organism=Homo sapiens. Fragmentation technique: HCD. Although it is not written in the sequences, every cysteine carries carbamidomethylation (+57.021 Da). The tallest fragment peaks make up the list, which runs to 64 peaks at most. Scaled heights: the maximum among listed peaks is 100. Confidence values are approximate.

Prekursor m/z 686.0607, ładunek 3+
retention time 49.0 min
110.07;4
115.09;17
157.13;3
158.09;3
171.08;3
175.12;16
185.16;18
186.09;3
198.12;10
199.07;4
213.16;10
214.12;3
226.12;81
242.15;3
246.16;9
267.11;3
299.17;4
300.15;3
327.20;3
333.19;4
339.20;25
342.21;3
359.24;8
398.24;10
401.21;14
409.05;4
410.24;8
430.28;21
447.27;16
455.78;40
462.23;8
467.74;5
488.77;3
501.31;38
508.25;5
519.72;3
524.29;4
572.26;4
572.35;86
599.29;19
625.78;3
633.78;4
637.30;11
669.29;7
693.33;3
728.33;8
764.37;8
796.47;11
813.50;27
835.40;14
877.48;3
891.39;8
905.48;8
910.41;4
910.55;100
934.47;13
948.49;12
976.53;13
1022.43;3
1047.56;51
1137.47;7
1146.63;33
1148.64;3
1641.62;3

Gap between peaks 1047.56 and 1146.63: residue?
The gap comes to 99.07. The residue that fits is valine (V), residue mass 99.07.

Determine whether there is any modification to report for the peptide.
No, nothing to report.

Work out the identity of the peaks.
175.12 is y1 | 246.16 is y2 | 359.24 is y3 | 430.28 is y4 | 501.31 is y5 | 572.35 is y6 | 813.50 is y8 | 910.55 is y9 | 455.78 is y9^2 | 213.16 is b2 | 398.24 is b4 | 905.48 is b8 | 976.53 is b9 | 488.77 is b9^2 | 1047.56 is b10 | 524.29 is b10^2 | 1146.63 is b11 | 158.09 is y1-NH3 | 342.21 is y3-NH3 | 796.47 is y8-NH3 | 447.27 is y9-NH3^2 | 185.16 is a2 | 186.09 is GQ internal | 198.12 is PQ-CO internal | 214.12 is AAA internal | 226.12 is PQ internal | 242.15 is QL internal | 267.11 is HE internal | 299.17 is LGQ internal | 327.20 is LAAA internal | 339.20 is PQL internal | 410.24 is PQLA internal | 508.25 is LQHE internal | 110.07 is H immonium

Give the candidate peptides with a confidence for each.
- VLGQLQHEAAVPQLAAALAR [very high, 99%]

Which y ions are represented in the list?
y1, y2, y3, y4, y5, y6, y8 and y9.

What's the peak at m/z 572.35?
What appears at m/z 572.35 is y6, namely the last 6 residues (AAALAR), charge 1+.

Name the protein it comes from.
Deoxyhypusine hydroxylase (DOHH, Q9BU89), residues 212 to 231.

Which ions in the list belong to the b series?
b2, b4, b8, b9, b10 and b11.